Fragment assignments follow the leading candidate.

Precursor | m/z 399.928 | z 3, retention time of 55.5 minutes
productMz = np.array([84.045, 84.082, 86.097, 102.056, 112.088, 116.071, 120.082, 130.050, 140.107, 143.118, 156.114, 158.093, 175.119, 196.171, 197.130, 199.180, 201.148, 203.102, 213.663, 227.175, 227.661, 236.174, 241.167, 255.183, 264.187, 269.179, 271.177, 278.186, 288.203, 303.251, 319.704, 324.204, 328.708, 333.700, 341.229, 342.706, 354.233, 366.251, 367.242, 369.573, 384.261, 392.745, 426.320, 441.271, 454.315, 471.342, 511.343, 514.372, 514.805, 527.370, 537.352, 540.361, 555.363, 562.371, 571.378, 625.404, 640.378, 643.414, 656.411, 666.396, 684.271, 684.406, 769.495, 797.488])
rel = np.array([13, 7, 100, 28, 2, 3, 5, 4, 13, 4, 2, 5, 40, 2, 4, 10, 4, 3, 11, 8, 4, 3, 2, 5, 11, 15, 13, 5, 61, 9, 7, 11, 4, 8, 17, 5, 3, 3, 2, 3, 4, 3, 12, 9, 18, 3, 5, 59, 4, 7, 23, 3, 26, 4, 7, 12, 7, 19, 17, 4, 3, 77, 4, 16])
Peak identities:
86.097 → Imm-L/I
684.406 → b5
288.203 → y2
514.372 → y4
175.119 → y1
102.056 → Imm-E
555.363 → b4
537.352 → b4-H2O
643.414 → y5
454.315 → b3
341.229 → b2
656.411 → a5
797.488 → b6
269.179 → b4-H2O++
84.045 → Imm-E-H2O
271.177 → y2-NH3
426.320 → a3
625.404 → y5-H2O
324.204 → b2-NH3
199.180 → int. LL-CO
333.700 → b5-H2O++
227.175 → int. LL
527.370 → a4
158.093 → y1-NH3
278.186 → b4++
342.706 → b5++
666.396 → b5-H2O
769.495 → a6
227.661 → b3++
384.261 → y3-NH3
201.148 → y3++
112.088 → Imm-R-NH3
Candidates:
1. K[+56.0262]RLTELLLR (70%)
2. [+56.0262]-KRLTELLLR (20%)
Protein: NADPH:adrenodoxin oxidoreductase, mitochondrial (FDXR, P22570)
Neutral mass: 1196.762 Da

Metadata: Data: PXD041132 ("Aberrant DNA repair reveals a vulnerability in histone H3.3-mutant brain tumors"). Derived from Homo sapiens. The sample: strain: U2OS; material: cells (histone gel bands from total extract). Protease used: trypsin. The measurements used Q Exactive HF as the mass spectrometer and HCD for fragmentation.